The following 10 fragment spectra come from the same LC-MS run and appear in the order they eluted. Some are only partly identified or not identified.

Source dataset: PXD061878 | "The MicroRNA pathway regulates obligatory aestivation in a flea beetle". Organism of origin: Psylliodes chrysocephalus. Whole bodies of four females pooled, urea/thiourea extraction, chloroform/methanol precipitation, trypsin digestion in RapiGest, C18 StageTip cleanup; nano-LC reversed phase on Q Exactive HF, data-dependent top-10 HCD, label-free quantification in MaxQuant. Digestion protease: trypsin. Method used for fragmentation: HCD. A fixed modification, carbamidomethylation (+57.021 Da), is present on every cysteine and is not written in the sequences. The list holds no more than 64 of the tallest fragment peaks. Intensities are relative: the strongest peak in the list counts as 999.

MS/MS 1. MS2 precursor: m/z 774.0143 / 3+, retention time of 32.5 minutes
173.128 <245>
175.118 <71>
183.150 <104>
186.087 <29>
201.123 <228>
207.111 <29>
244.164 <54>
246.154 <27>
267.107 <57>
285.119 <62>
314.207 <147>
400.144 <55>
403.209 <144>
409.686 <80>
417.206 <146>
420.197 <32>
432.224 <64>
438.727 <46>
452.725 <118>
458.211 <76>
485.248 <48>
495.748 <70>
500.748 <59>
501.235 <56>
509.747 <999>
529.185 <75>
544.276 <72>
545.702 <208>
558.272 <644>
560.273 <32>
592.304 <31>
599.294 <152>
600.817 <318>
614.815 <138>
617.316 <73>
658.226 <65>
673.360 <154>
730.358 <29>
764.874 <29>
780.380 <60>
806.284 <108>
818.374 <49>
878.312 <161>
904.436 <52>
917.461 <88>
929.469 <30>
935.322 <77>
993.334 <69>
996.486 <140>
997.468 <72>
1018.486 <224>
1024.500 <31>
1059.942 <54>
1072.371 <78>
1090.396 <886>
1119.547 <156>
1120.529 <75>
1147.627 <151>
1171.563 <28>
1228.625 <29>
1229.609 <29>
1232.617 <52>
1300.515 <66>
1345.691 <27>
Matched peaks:
* 285.119 = y2 +EH
* 400.144 = y3 +D
* 529.185 = y4 +E
* 658.226 = y5 +E
* 878.312 = y7 +GY
* 993.334 = y8 +D
* 1090.396 = y9 +P
* 545.702 = y9++
* 201.123 = b2 +SL
* 485.248 = b4 +FH
* 599.294 = b5 +N
* 417.206 = b7++ +PH
* 904.436 = b8 +A
* 452.725 = b8++
* 1018.486 = b9 +N
* 509.747 = b9++
* 558.272 = b10++ +P
* 1228.625 = b11 +L
* 614.815 = b11++
* 267.107 = y2-H2O
* 501.235 = b9-NH3++
* 173.128 = a2
* 186.087 = int AN
* 420.197 = int NPHA
Proposed peptides:
  SLFHNPHANPLPDGYEEDEH at M+2 - 99%
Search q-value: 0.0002; Protein match: Cytochrome c oxidase subunit (PSYICH_LOCUS3504, A0A9P0G4X6); Precursor neutral mass: 2319.021 Da (M+2 peak)

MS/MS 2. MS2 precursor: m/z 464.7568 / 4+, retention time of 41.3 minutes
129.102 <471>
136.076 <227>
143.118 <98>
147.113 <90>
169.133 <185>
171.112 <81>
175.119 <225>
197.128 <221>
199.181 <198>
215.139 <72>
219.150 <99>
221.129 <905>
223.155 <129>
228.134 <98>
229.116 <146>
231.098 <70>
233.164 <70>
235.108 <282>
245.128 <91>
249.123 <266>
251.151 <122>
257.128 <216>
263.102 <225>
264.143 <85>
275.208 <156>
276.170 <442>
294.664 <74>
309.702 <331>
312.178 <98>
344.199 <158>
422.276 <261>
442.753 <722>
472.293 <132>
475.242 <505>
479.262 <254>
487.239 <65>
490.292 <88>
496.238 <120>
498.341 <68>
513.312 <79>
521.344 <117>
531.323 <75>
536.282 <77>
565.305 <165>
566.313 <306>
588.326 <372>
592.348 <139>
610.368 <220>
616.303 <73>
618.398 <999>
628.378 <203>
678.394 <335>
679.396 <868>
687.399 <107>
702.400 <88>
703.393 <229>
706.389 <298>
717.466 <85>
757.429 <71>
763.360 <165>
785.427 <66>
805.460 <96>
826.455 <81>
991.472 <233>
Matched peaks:
* 147.113 = y1 +K
* 275.208 = y2 +K
* 422.276 = y3 +F
* 521.344 = y4 +V
* 618.398 = y5 +P
* 309.702 = y5++
* 717.466 = y6 +V
* 276.170 = b2 +FK
* 763.360 = b6
* 991.472 = b8 +ID
* 496.238 = b8++
* 129.102 = y1-H2O
* 616.303 = b5-H2O
* 487.239 = b8-H2O++
* 344.199 = int FVP
* 472.293 = int PVFK
Proposed peptides:
  FKQETEIDFVPVFKK at M+1 - 99%
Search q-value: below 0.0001; Protein match: Serpin domain-containing protein (PSYICH_LOCUS5996, A0A9P0CN97); Precursor neutral mass: 1854.998 Da (M+1 peak)

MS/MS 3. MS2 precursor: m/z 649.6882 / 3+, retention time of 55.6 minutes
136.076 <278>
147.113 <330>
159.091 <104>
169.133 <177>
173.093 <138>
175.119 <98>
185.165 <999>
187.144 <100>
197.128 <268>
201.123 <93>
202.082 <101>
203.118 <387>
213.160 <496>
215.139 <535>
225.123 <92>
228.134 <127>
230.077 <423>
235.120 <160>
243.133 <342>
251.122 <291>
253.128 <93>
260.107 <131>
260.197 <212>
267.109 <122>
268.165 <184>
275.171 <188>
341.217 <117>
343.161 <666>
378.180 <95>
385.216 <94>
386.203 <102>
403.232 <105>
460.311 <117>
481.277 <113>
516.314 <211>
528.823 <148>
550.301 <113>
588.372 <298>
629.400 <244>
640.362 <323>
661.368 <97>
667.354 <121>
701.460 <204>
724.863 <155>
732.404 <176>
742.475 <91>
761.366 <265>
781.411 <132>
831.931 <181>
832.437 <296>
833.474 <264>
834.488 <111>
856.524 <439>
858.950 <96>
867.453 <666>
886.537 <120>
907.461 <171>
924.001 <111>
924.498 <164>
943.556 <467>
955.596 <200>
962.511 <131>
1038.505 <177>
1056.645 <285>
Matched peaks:
* 147.113 = y1 +K
* 260.197 = y2 +L
* 187.144 = y3++ +L
* 460.311 = y4 +S
* 833.474 = y7 +PFE
* 962.511 = y8 +E
* 667.354 = y11++ +NEK
* 724.863 = y12++ +D
* 781.411 = y13++ +I
* 831.931 = y14++ +T
* 867.453 = y15++ +A
* 924.001 = y16++ +L
* 213.160 = b2 +VL
* 185.165 = a2
* 343.161 = int IDN
* 832.437 = y14++ M+1
* 924.498 = y16++ M+1
Proposed peptides:
  VLATIDNEKEPFESLLK at M+1 - 99%
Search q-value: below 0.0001; Protein match: Inter-alpha-trypsin inhibitor heavy chain H4-like (PSYICH_LOCUS14615, A0A9P0D959); Precursor neutral mass: 1946.043 Da (M+1 peak)

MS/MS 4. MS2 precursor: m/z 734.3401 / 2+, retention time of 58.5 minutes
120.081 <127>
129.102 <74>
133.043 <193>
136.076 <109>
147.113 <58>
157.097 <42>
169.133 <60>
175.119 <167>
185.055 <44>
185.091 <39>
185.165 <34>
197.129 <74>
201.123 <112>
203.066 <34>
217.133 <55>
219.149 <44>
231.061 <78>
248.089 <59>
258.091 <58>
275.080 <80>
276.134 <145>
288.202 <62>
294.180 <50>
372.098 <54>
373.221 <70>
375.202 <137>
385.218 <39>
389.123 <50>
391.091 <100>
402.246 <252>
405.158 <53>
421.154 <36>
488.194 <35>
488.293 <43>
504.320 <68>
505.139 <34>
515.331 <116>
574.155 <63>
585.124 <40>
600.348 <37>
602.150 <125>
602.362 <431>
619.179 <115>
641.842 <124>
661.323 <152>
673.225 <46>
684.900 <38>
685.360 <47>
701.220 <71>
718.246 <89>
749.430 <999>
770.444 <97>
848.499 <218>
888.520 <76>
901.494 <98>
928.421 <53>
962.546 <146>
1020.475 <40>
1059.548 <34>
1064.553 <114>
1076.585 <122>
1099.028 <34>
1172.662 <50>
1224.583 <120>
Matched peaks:
* 175.119 = y1 +R
* 288.202 = y2 +L
* 402.246 = y3 +N
* 515.331 = y4 +I
* 602.362 = y5 +S
* 749.430 = y6 +F
* 848.499 = y7 +V
* 962.546 = y8 +N
* 1076.585 = y9 +N
* 231.061 = b2 +DD
* 391.091 = b3 +C
* 505.139 = b4 +N
* 619.179 = b5 +N
* 718.246 = b6 +V
* 385.218 = y3-NH3
* 602.150 = b5-NH3
* 701.220 = b6-NH3
* 203.066 = a2
* 201.123 = int SI
* 275.080 = int CN
* 389.123 = int CNN
* 488.194 = int CNNV
* 120.081 = immonium F
* 133.043 = immonium C(cam)
Proposed peptides:
  DDCNNVFSINLR at M+1 - 99%
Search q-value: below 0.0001; Protein match: Presequence protease, mitochondrial (PSYICH_LOCUS6277, A0A9P0CNM9); Precursor neutral mass: 1466.666 Da (M+1 peak)

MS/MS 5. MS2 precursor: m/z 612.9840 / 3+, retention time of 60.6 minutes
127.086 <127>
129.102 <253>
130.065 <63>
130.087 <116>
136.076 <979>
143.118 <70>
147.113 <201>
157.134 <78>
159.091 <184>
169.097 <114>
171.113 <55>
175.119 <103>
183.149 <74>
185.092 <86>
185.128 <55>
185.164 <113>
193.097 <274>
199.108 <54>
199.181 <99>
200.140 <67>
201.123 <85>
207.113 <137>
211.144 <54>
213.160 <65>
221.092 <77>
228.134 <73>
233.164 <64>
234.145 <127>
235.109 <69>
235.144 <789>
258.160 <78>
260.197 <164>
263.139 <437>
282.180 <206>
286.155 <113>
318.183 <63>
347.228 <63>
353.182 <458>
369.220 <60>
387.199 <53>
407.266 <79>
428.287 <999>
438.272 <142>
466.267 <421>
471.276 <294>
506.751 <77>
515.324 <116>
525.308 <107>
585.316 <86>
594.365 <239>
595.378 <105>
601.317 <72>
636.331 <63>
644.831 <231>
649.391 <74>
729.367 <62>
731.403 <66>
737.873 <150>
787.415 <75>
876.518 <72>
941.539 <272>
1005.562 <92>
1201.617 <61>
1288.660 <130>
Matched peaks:
* 147.113 = y1 +K
* 234.145 = y2 +S
* 347.228 = y3 +L
* 1201.617 = y11
* 601.317 = y11++
* 1288.660 = y12 +S
* 644.831 = y12++
* 737.873 = y13++ +W
* 787.415 = y14++ +V
* 263.139 = b2 +YV
* 129.102 = y1-H2O
* 130.087 = y1-NH3
* 729.367 = y13-NH3++
* 235.144 = a2
* 136.076 = immonium Y
* 159.091 = immonium W
Proposed peptides:
  YVVWSSDMSHLALLSK at M+1 - 90%
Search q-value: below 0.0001; Protein match: Coatomer subunit alpha (PSYICH_LOCUS14962, A0A9P0GIN8); Precursor neutral mass: 1835.930 Da (M+1 peak)

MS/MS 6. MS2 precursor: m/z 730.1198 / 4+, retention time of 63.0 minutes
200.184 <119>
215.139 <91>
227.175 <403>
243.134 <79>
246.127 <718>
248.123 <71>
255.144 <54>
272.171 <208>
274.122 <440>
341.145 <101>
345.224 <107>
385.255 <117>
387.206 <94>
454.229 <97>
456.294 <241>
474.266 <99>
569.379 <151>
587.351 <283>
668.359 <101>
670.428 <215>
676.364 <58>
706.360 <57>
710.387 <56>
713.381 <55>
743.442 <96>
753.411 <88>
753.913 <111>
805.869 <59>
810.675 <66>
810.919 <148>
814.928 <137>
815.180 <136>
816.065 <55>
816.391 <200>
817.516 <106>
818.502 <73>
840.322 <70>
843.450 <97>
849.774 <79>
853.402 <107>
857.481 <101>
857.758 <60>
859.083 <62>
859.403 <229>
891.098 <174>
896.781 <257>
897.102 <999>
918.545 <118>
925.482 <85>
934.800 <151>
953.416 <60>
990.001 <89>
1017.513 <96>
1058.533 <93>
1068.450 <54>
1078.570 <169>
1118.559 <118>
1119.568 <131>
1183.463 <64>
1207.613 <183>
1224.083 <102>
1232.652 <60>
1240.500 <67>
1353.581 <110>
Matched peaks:
* 272.171 = y2 +PR
* 385.255 = y3 +I
* 456.294 = y4 +A
* 569.379 = y5 +L
* 670.428 = y6 +T
* 918.545 = y8 +TF
* 1078.570 = y9 +C
* 1207.613 = y10 +E
* 668.359 = y11++ +K
* 753.411 = y13++ +GL
* 810.919 = y14++ +D
* 816.065 = y21+++
* 859.083 = y22+++ +E
* 227.175 = b2 +II
* 255.144 = y2-NH3
* 753.913 = y13++ M+1
Proposed peptides:
  IILESEDHEIDDGLKECTFTLAIPR at M+3 - 99%
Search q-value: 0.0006; Protein match: Obscurin (PSYICH_LOCUS8494, A0A9P0GFX6); Precursor neutral mass: 2916.450 Da (M+3 peak)

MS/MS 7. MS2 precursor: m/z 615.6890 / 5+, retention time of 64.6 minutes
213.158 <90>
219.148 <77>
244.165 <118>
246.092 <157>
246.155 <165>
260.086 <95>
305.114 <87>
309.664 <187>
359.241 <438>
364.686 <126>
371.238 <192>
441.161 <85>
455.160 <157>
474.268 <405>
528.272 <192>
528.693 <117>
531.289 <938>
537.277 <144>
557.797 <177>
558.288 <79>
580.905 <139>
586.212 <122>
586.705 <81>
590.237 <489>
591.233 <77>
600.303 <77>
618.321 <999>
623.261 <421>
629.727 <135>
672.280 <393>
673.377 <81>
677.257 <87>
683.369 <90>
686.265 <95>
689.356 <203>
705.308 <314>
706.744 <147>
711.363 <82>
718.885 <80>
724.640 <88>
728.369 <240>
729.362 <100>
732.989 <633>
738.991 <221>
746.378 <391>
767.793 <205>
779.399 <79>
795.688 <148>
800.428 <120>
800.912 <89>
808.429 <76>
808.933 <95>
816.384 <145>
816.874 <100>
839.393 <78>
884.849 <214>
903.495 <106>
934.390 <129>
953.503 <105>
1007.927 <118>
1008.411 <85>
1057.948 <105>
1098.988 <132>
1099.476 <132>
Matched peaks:
* 246.155 = y2 +AR
* 359.241 = y3 +L
* 474.268 = y4 +D
* 531.289 = y5 +G
* 618.321 = y6 +S
* 309.664 = y6++
* 689.356 = y7 +A
* 746.378 = y8 +G
* 455.160 = b8++
* 528.693 = b9++ +F
* 586.212 = b10++ +D
* 629.727 = b11++ +S
* 686.265 = b12++ +L
* 767.793 = b13++ +Y
* 884.849 = b15++ +PH
* 590.237 = b15+++
* 934.390 = b16++ +V
* 623.261 = b16+++
* 1007.927 = b17++ +F
* 672.280 = b17+++
* 705.308 = b18+++ +V
* 738.991 = b19+++ +T
* 795.688 = b21+++ +LG
* 600.303 = y6-H2O
* 728.369 = y8-H2O
* 729.362 = y8-NH3
* 364.686 = y8-H2O++
* 677.257 = b12-H2O++
* 1098.988 = b19-H2O++
* 260.086 = int SGD
Proposed peptides:
  DMDHDGTHFDSLYPHVFVTLGASGDLAR at M+1 - 99%
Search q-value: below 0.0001; Protein match: Glucose-6-phosphate 1-dehydrogenase (PSYICH_LOCUS4146, A0A9P0CN54); Precursor neutral mass: 3073.409 Da (M+1 peak)

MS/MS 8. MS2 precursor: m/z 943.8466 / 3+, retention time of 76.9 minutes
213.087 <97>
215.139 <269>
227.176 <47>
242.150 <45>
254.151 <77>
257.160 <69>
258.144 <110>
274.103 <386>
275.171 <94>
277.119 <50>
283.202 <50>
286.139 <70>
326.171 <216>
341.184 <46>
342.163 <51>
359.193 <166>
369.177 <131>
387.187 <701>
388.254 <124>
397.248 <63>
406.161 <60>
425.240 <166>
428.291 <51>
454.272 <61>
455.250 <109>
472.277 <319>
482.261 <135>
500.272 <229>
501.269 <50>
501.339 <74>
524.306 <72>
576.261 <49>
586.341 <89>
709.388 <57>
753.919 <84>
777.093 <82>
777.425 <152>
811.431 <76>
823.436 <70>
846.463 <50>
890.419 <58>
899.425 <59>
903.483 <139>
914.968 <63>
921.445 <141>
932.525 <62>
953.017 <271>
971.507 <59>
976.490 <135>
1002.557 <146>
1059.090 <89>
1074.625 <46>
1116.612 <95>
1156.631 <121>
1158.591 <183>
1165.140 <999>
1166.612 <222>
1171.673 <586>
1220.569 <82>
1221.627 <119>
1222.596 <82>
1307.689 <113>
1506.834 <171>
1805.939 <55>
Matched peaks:
* 275.171 = y2 +QK
* 388.254 = y3 +L
* 501.339 = y4 +I
* 1074.625 = y9
* 1171.673 = y10 +P
* 586.341 = y10++
* 1506.834 = y13 +PTH
* 753.919 = y13++
* 846.463 = y15++ +AN
* 1805.939 = y16 +N
* 903.483 = y16++
* 953.017 = y17++ +V
* 1002.557 = y18++ +V
* 1059.090 = y19++ +L
* 1116.612 = y20++ +D
* 1165.140 = y21++ +P
* 1307.689 = y24++ +GDL
* 215.139 = b2 +LT
* 387.187 = b4 +GD
* 500.272 = b5 +L
* 257.160 = y2-H2O
* 258.144 = y2-NH3
* 1156.631 = y21-NH3++
* 254.151 = b3-H2O
* 369.177 = b4-H2O
* 482.261 = b5-H2O
* 359.193 = a4
* 472.277 = a5
* 213.087 = int PD
* 227.176 = int IL
* 242.150 = int LQ
* 274.103 = int TGD
* 286.139 = int GDL
* 326.171 = int DLP
* 425.240 = int PDLV
* 524.306 = int PDLVV
Proposed peptides:
  LTGDLPDLVVNANPTHPPFSLEILQK at M+1 - 99%
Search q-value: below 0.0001; Protein match: AIMP2 thioredoxin-like domain-containing protein (PSYICH_LOCUS12524, A0A9P0D9Y5); Precursor neutral mass: 2828.518 Da (M+1 peak)

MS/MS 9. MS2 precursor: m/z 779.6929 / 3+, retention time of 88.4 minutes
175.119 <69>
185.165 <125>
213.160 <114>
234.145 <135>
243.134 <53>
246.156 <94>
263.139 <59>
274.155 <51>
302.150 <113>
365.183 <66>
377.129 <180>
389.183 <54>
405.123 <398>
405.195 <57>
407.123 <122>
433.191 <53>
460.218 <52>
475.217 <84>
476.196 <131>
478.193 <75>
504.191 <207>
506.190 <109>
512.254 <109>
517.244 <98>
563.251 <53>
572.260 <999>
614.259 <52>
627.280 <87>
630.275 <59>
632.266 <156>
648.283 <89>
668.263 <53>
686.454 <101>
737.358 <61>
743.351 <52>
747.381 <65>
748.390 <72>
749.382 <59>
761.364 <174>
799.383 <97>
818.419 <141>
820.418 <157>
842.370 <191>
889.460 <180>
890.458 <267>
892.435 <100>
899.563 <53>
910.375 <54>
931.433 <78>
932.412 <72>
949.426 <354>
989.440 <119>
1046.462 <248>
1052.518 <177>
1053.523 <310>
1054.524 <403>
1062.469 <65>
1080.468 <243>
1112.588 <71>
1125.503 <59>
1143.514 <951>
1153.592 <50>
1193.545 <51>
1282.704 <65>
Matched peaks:
* 234.145 = y2 +SK
* 365.183 = y3 +M
* 512.254 = y4 +F
* 627.280 = y5 +D
* 842.370 = y7 +SQ
* 989.440 = y8 +F
* 1046.462 = y9 +G
* 1143.514 = y10 +P
* 572.260 = y10++
* 433.191 = b4
* 648.283 = b6 +SQ
* 761.364 = b7 +I
* 949.426 = b9 +MG
* 1080.468 = b10 +M
* 1193.545 = b11 +I
* 1125.503 = y10-H2O
* 563.251 = y10-H2O++
* 630.275 = b6-H2O
* 743.351 = b7-H2O
* 405.195 = a4
* 302.150 = int GPF
* 389.183 = int GPFS
* 460.218 = int PFSQ
* 478.193 = int FSQD
* 517.244 = int PGFSQ
* 632.266 = int PGFSQD
Proposed peptides:
  MGPFSQIMGMIPGFSQDFMSK at M+1 - 99%
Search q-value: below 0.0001; Protein match: Signal recognition particle 54 kDa protein (PSYICH_LOCUS643, A0A9P0G3W6); Precursor neutral mass: 2336.057 Da (M+1 peak)

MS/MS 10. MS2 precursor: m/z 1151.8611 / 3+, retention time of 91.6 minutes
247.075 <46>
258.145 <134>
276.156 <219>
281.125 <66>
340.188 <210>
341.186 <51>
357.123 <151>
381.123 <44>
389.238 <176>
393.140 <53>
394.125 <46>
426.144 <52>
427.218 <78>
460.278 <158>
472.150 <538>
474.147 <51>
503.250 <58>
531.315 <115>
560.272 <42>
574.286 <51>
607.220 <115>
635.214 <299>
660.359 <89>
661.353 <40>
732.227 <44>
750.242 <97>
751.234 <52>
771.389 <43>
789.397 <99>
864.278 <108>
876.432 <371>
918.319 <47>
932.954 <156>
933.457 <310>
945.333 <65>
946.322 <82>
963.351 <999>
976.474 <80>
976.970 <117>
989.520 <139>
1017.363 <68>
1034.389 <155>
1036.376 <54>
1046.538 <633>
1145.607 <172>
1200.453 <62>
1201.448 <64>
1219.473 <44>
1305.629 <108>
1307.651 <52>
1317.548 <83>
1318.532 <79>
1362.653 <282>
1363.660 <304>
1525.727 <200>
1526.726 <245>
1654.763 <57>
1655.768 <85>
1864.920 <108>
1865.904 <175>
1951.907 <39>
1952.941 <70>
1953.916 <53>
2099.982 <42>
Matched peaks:
* 276.156 = y2 +EK
* 389.238 = y3 +I
* 460.278 = y4 +A
* 531.315 = y5 +A
* 660.359 = y6 +E
* 789.397 = y7 +E
* 876.432 = y8 +S
* 989.520 = y9 +L
* 1046.538 = y10 +G
* 1145.607 = y11 +V
* 1305.629 = y12 +C
* 1362.653 = y13 +G
* 1525.727 = y14 +Y
* 1654.763 = y15 +E
* 1864.920 = y17 +PL
* 932.954 = y17++
* 1951.907 = y18 +S
* 976.474 = y18++
* 258.145 = y2-H2O
* 771.389 = y7-H2O
* 357.123 = b3-H2O
* 472.150 = b4-H2O
* 635.214 = b5-H2O
* 750.242 = b6-H2O
* 751.234 = b6-NH3
* 864.278 = b7-H2O
* 963.351 = b8-H2O
* 1034.389 = b9-H2O
* 247.075 = int MD
* 340.188 = int PLE
* 381.123 = int YGC
* 393.140 = int YDN
* 394.125 = int DYD
* 427.218 = int SPLE
* 503.250 = int PLEY
* 560.272 = int PLEYG
* 933.457 = y17++ M+1
* 976.970 = y18++ M+1
* 1363.660 = y13 M+1
* 1526.726 = y14 M+1
* 1655.768 = y15 M+1
Proposed peptides:
  Q[+0.9840]NMDYDNVATTVFSPLEYGCVGLSEEAAIEK at M+2 - 75%
  QN[+0.9840]MDYDNVATTVFSPLEYGCVGLSEEAAIEK at M+2 - 10%
Precursor neutral mass: 3452.561 Da (M+2 peak)